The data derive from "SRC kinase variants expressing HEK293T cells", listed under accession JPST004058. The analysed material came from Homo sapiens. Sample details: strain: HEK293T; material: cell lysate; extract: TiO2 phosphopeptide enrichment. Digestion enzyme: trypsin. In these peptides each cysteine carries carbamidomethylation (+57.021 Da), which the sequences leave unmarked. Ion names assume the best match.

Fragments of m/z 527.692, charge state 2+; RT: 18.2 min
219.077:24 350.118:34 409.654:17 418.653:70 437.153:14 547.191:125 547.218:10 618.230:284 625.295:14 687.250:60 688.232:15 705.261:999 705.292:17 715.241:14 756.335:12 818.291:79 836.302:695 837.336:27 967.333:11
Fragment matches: b2 219.077 | b3 350.118 | y6-H2O++ 409.654 | y6++ 418.653 | b4 437.153 | y3 547.191 | y4 618.230 | y5-H2O 687.250 | y5-NH3 688.232 | y5 705.261 | y6-H2O 818.291 | y6 836.302 | y7 967.333
Possible sequences:
- SMMSAY(ph)ER: 99%
Calculated mass: 1053.3661 Da
Matched intensity: 96%
Cleavages seen: 5 of 7
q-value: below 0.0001
Source protein: Protein SON (SON, P18583)
Observed mass: 1053.369 Da
Order not fixed by the main ion series: Y6-R8